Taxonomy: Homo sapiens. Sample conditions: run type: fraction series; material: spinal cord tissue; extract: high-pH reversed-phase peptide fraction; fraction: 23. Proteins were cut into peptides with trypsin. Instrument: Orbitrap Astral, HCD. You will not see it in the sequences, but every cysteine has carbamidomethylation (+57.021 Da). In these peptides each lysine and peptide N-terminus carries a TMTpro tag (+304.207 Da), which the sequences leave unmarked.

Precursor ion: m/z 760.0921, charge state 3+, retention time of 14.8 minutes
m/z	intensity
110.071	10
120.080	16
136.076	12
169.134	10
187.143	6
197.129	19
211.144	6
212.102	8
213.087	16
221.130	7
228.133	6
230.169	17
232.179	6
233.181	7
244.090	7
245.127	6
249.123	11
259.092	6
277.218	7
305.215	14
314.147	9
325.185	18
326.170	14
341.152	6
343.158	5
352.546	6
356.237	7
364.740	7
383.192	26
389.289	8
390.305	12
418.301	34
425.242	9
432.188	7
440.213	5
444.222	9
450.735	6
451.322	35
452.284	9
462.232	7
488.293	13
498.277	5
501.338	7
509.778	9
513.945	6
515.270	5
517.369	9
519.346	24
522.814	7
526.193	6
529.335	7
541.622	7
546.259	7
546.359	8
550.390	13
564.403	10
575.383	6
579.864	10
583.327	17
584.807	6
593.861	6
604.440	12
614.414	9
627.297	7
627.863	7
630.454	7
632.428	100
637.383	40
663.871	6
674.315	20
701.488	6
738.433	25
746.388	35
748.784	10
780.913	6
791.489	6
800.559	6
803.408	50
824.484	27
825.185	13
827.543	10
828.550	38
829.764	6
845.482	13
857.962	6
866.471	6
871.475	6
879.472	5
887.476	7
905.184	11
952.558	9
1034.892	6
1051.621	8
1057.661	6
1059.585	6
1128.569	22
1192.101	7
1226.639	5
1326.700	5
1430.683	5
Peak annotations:
y1 451.322
y3 637.383
y4 738.433
y6 952.558
y7 1051.621
b1 452.284
b2 583.327
b3 746.388
b4 803.408
b7 1128.569
b9 1326.700
int(PLD) 326.170
int(GPLD) 383.192
int(PLDV) 425.242
Imm-F 120.080
Imm-Y 136.076
intact tag 305.215
Candidates, best first: {"FMYGPLDVVTLTGEK": "near certain"}
Mods: only the fixed ones; Chemical formula: C93[13C]14H170N18[15N]4O29S; Error: -1.4 ppm; Cleavages seen: 10 of 14; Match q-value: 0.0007; Residues the ladder does not order: P5-D7, T10-L11, G13-E14